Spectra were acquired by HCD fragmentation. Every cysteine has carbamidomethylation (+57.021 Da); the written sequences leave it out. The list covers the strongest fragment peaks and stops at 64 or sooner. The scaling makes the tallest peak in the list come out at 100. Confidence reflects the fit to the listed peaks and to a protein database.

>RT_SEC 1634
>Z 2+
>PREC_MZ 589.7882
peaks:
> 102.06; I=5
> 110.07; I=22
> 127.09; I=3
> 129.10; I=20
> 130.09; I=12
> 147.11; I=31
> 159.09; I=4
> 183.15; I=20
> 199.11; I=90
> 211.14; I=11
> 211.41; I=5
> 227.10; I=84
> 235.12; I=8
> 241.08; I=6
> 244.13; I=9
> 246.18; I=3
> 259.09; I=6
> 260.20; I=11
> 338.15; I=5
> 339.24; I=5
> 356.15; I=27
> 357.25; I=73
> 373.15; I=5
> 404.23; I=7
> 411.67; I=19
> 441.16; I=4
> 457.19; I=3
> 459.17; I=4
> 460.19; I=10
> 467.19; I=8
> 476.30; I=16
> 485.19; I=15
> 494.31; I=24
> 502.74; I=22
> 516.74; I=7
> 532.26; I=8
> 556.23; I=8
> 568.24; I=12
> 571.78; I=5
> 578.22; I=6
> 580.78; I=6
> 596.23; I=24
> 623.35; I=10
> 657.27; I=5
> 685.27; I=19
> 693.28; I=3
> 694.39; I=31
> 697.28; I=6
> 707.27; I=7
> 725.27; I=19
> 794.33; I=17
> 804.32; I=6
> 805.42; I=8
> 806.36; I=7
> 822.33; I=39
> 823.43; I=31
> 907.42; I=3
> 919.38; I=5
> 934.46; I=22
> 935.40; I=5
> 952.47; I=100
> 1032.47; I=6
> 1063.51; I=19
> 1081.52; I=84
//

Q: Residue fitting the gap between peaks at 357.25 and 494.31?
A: The two peaks differ by 137.06; this matches histidine (H), residue mass 137.06.

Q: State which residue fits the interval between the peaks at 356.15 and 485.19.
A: A gap of 129.04 fits glutamate (E), residue mass 129.04.

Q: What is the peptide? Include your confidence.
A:
  PEEEAEHPIK	99%

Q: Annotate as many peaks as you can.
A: 952.47 y_8, 199.11 a_2, 1081.52 y_9, 227.10 b_2, 357.25 y_3, 822.33 b_7, 147.11 y_1, 694.39 y_6, 823.43 y_7, 356.15 b_3, 494.31 y_4, 934.46 y_8-H2O, 110.07 Imm-H, 183.15 internal PI-CO, 129.10 y_1-H2O, 685.27 b_6, 1063.51 y_9-H2O, 411.67 b_7^2+, 794.33 a_7, 476.30 y_4-H2O, 485.19 b_4, 130.09 y_1-NH3, 211.14 internal PI, 260.20 y_2, 460.19 b_8^2+, 623.35 y_5, 805.42 y_7-H2O, 532.26 y_9-H2O^2+, 235.12 internal HP, 467.19 internal EAEH, 556.23 b_5, 516.74 b_9^2+, 804.32 b_7-H2O, 1032.47 b_9, 580.78 parent-H2O^2+, 259.09 internal EE, 241.08 internal EE-H2O, 919.38 b_8, 339.24 y_3-H2O, 102.06 Imm-E, 338.15 internal AEH, 657.27 a_6, 459.17 internal EEEA, 457.19 a_4